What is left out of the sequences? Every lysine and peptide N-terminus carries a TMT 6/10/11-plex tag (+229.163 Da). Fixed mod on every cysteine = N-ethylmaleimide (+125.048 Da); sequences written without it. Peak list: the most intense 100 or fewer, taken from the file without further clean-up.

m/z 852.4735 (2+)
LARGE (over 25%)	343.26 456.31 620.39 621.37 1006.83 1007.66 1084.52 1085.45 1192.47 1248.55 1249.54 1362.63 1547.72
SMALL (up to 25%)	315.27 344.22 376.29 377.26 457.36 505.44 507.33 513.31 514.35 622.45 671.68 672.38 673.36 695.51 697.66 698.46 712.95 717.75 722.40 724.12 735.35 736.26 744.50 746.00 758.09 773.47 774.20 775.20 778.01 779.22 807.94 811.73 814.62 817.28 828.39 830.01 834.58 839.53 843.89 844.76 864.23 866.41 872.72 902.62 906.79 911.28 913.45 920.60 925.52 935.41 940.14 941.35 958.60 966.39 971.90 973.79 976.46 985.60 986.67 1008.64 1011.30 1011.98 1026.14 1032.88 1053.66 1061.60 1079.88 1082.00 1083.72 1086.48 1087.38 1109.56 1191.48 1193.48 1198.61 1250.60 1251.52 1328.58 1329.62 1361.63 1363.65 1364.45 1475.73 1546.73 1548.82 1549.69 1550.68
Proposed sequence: LLGPCMDIMK - firm, 99%
Modifications: only the fixed ones | Chemical formula: C70[13C]8H132N14[15N]2O19S3 | Precursor mass error: +5.8 ppm | Intensity explained: 24% | From protein: cAMP-dependent protein kinase type II-alpha regulatory subunit (Prkar2a, P12367) | Residues: 367-376 | Species: Mus musculus | Precursor neutral mass: 1702.932 Da
Fragment matches: 315.27 [a1]; 343.26 [b1]; 376.29 [y1]; 377.26 [y1 isotope]; 456.31 [b2]; 457.36 [b2 isotope]; 507.33 [y2]; 513.31 [b3]; 620.39 [y3]; 735.35 [y4]; 866.41 [y5]; 1084.52 [b7]; 1191.48 [y7]; 1248.55 [y8]; 1328.58 [b9]; 1361.63 [y9]

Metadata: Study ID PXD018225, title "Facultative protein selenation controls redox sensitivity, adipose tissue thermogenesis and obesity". Derived from Mus musculus. Digested with trypsin. Measured on LTQ Orbitrap Velos (CID). MS2 resolution: low (0.5 m/z tolerance).